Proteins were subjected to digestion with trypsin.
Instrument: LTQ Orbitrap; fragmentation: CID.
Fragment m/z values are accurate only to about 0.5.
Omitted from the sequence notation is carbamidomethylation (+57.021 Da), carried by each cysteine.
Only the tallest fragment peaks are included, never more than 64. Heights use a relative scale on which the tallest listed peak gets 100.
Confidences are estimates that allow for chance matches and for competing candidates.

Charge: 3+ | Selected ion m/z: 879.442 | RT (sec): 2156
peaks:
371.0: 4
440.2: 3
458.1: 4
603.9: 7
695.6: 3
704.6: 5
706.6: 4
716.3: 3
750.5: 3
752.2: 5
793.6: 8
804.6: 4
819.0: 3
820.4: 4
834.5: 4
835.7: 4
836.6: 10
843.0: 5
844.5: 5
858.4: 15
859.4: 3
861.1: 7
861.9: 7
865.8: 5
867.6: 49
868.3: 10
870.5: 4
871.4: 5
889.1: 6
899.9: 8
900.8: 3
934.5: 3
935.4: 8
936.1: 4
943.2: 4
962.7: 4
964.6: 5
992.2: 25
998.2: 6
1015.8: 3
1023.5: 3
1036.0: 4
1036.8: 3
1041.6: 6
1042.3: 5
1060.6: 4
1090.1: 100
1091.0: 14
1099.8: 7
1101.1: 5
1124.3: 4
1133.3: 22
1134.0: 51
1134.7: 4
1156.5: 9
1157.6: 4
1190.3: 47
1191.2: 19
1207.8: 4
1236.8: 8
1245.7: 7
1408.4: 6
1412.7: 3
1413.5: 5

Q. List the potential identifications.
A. EKLSPVLAMMKSDSTEHGFQLCK (0.99)

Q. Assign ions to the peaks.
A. b4-H2O at 440.2; b4 at 458.1; y14++ at 834.5; y22+++ at 836.6; y7-H2O at 871.4; y15++ at 899.9; y16++ at 935.4; y17++ at 992.2; y18++ at 1041.6; y19++ at 1090.1; y20++ at 1134.0; b21-H2O++ at 1156.5; y21++ at 1190.3

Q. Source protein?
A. Aldehyde-alcohol dehydrogenase (C8U37_1337, A0A2T5I843), residues 349 to 371.

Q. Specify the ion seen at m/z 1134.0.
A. Ion: y20++. m/z: 1134.0. Corresponds to the last 20 residues (SPVLAMMKSDSTEHGFQLCK), charge 2+.